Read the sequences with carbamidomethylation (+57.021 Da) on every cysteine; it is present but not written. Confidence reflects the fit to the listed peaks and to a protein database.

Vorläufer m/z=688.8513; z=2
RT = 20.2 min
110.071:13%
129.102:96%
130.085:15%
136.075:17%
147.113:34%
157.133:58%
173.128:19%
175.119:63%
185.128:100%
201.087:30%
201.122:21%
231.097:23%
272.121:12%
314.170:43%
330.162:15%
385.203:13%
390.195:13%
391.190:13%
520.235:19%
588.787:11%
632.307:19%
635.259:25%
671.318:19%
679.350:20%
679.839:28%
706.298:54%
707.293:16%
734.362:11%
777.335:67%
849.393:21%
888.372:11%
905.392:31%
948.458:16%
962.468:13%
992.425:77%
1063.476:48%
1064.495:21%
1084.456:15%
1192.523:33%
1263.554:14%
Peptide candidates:
* IAETLDEDTKNK, probability 99%
Elemental formula: C57H97N15O24; Calculated monoisotopic mass: 1375.6831 Da; Mass error: +3.6 ppm; Neutral mass: 1375.688 Da; Residues whose order the peaks leave open: E7-N11
Matched peaks: 129.102 -> y1-H2O; 130.085 -> y1-NH3; 147.113 -> y1; 157.133 -> a2; 185.128 -> b2; 314.170 -> b3; 632.307 -> y11²⁺; 679.839 -> p-H2O²⁺; 734.362 -> y6; 849.393 -> y7; 962.468 -> y8
Probable co-eluting peptide: LAEASQAADESER, 2+, precursor 688.82. Ions: 175.119 -> y1; 391.190 -> y3; 520.235 -> y4; 635.259 -> y5; 706.298 -> y6; 777.335 -> y7; 905.392 -> y8; 992.425 -> y9

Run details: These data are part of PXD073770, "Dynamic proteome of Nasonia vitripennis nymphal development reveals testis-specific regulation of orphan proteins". The sample was sourced from Nasonia vitripennis. The peptides result from digestion with trypsin. The experiment used Q Exactive HF as its mass spectrometer.